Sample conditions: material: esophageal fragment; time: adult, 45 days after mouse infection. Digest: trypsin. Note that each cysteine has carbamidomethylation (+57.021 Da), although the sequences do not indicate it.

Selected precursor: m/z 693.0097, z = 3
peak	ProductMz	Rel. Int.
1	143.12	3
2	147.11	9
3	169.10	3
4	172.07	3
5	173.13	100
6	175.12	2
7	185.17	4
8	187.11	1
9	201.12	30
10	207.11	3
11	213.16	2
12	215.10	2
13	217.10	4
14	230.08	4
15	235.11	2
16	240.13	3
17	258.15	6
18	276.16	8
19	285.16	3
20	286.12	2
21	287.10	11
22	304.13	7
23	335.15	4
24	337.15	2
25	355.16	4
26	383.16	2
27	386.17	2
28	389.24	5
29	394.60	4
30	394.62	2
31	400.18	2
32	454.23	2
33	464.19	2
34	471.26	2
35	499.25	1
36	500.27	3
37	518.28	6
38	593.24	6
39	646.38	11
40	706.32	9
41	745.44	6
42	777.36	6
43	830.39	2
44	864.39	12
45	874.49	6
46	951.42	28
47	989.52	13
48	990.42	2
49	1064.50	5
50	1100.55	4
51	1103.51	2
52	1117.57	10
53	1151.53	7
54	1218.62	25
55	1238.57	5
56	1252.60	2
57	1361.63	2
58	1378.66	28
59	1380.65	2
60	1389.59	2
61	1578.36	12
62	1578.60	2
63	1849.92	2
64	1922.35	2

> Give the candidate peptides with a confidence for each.
1) SIVDNGLCTQDEVKEIEK: secure, 99%

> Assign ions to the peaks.
173.13 (a2) | 201.12 (b2) | 1378.66 (y11) | 1218.62 (y10) | 989.52 (y8) | 287.10 (int(DNG)) | 646.38 (y5) | 1117.57 (y9) | 147.11 (y1) | 276.16 (y2) | 258.15 (y2-H2O) | 745.44 (y6) | 518.28 (y4) | 874.49 (y7) | 389.24 (y3) | 230.08 (int(DN)) | 1100.55 (y9-NH3) | 185.17 (int(IV-CO)) | 172.07 (int(NG)) | 285.16 (int(NGL)) | 500.27 (y4-H2O) | 215.10 (int(VD)) | 400.18 (int(DNGL)) | 1361.63 (y11-NH3) | 386.17 (int(VDNG)) | 213.16 (int(IV)) | 187.11 (int(VD-CO))

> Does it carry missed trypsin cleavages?
1: after K14.

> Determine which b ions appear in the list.
b2.

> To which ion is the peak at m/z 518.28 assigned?
The ion y4 gives the peak at m/z 518.28; it corresponds to the last 4 residues (EIEK), charge 1+.